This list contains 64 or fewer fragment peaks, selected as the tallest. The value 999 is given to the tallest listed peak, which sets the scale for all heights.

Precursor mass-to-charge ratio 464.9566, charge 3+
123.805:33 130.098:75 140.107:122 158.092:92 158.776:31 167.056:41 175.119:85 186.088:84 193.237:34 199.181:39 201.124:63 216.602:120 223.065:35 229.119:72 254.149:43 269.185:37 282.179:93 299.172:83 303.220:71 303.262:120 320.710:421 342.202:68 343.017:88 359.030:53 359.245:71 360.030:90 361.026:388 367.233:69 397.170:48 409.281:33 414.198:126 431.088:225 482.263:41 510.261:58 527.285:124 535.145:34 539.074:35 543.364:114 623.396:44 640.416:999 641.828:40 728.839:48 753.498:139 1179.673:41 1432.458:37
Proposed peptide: NALDLLLPK[Propionyl]LAR (high, 90%)
Mods: propionylation on K9 | Molecular formula: C64H113N17O17 | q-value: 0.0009 | Organism: Homo sapiens | Observed mass: 1391.848 Da
Explained peaks: a2 = 158.092, y1 = 175.119, b2 = 186.088, internal-LD-CO = 201.124, internal-LD = 229.119, internal-PK[Propionyl] = 282.179, b3 = 299.172, y5^2 = 320.710, internal-LDL = 342.202, y3 = 359.245, b4-NH3 = 397.170, b4 = 414.198, b5-NH3 = 510.261, b5 = 527.285, y4 = 543.364, y5-NH3 = 623.396, y5 = 640.416, y6 = 753.498

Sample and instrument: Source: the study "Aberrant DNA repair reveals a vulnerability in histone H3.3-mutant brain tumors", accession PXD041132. Biological source: Homo sapiens. Sample conditions: strain: U2OS; material: cells (histone gel bands from total extract). Digestion enzyme: trypsin. Spectra were recorded on Q Exactive HF using HCD fragmentation.